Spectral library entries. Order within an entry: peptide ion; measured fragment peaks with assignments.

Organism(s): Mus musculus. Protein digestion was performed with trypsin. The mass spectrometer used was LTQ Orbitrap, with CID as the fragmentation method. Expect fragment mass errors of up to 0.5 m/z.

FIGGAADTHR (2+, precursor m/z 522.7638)
233.22 28 a2
258.24 8
259.24 4
261.25 8 b2
275.30 5
276.31 3
300.34 4
301.24 5
310.32 8
318.34 3 b3
333.32 5
370.66 10
371.63 99
372.38 99
373.29 5
375.31 5 b4
376.35 10
392.87 72 y8^2
401.41 3
404.35 3
413.41 8 y3
418.30 5
446.40 5 b5
449.35 16 y9^2
450.00 5
458.35 12
459.53 3
478.48 3
486.74 5
487.42 4
489.48 4
496.26 6
499.33 4 b6-H2O
500.23 3
501.03 3
502.07 3
504.37 17
505.41 21
506.40 5
507.62 4
510.38 4 y4-H2O
511.10 3
511.96 3
512.99 38
513.98 30
514.82 5
515.95 6
528.38 4 y4
599.42 24 y5
600.46 6 y5 13C
632.39 5 b7
644.43 3
670.44 7 y6
671.44 3 y6 13C
727.50 7 y7
740.54 4
741.50 9
742.52 19
743.50 20
744.65 3
784.53 100 y8
785.50 27 y8 13C
786.48 3
870.59 3 b9
Probability: 0.99

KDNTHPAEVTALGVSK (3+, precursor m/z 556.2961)
255.27 7
298.48 7
345.47 6
368.72 10
369.46 8
374.21 6
382.97 21 b7^2
390.48 6 y4
397.35 7
431.55 32
438.71 13
439.37 5
447.52 20 b8^2
483.08 11
486.24 5
488.54 12
491.22 5
494.98 9
497.01 20 b9^2
502.01 8
503.30 13 y5
512.63 5
518.30 6
520.57 8
521.35 6
523.48 11
529.71 7
534.61 7
536.58 100 y11^2
537.53 36
538.55 20
539.37 9
544.78 10
546.28 22
547.14 20
547.83 8
574.46 17 y6
575.52 5 y6 13C
579.31 9 b5-NH3
583.11 7 b11^2
596.34 44 b5
597.40 13 b5 13C
598.40 5
639.40 5 b12^2
668.07 5 b13^2
675.42 38 y7
676.50 10 y7 13C
700.66 6
710.72 8
712.40 13 y14^2
713.21 8
718.19 8
719.87 12
728.59 26
761.24 9 b15^2 or y15-H2O^2
770.27 62 y15^2
771.14 12
774.65 22 y8
775.66 10 y8 13C
861.48 7
862.52 6
869.51 8
903.63 24 y9
904.69 10 y9 13C
Probability: 0.99

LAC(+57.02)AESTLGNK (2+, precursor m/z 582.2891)
318.27 8 y3
325.28 3
345.28 12 b3
372.26 2
416.26 3 b4
426.26 2
431.33 5 y4
432.25 2 y4 13C
454.34 2
475.66 5
481.52 12 y9-H2O^2
490.43 100 y9^2
517.47 3
518.65 2
525.86 7 y10^2
527.22 2 b5-H2O
530.37 4
532.39 6 y5
533.47 2 y5 13C
537.32 2
541.64 3
545.28 11 b5
546.21 4 b5 13C
547.65 95
548.40 3
549.36 3
550.51 3
551.43 3
555.45 4
559.93 2
563.41 5
564.48 10
565.29 5
569.63 2
572.54 5
573.46 18 p-H2O^2
574.48 3
602.58 2
619.43 22 y6
620.50 6 y6 13C
632.33 2 b6
657.42 9
692.39 4
693.49 3
697.34 2
721.92 10
731.48 2 y7-NH3
733.47 2 b7
748.51 20 y7
749.56 7 y7 13C
791.49 2
810.42 4
819.53 30 y8
820.52 11 y8 13C
828.47 3 b8-H2O
846.56 6 b8
847.50 2 b8 13C
903.52 3 b9
979.53 20 y9
980.50 9 y9 13C
1017.50 3 b10
1018.57 6
1050.56 4 y10
1051.62 2 y10 13C
Probability: 0.99